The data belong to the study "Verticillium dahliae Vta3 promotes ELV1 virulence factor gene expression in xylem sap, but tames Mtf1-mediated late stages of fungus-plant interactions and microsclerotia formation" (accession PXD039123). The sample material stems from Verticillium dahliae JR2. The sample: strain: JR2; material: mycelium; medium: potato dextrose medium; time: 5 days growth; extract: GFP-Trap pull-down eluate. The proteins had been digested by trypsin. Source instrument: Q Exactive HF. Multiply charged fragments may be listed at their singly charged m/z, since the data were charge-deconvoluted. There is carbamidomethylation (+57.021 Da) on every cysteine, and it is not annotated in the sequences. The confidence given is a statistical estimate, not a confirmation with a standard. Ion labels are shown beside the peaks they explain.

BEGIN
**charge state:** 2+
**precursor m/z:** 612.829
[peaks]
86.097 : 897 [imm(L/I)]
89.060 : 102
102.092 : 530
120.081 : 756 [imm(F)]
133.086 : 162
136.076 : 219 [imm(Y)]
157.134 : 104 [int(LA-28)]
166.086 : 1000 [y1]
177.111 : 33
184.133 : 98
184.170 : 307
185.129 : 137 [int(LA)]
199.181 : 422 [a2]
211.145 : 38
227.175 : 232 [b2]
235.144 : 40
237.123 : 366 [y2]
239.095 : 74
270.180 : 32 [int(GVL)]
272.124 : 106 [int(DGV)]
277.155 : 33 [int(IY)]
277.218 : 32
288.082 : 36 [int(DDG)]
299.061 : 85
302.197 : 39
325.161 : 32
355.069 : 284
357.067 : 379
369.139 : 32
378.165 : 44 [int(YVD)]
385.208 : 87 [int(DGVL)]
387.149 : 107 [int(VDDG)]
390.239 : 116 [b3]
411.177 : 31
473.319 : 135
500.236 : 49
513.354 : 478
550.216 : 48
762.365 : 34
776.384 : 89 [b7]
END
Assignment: IIYVDDGVLAF (confidence 99%)
Molecular formula: C59H89N11O17 | Calculated monoisotopic mass: 1223.6438 Da | Bond coverage: 5 of 10 | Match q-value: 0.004 | Species: Verticillium dahliae | Cleavage: one end was not made by the enzyme | Residues the ladder does not order: V4-G7, V8-L9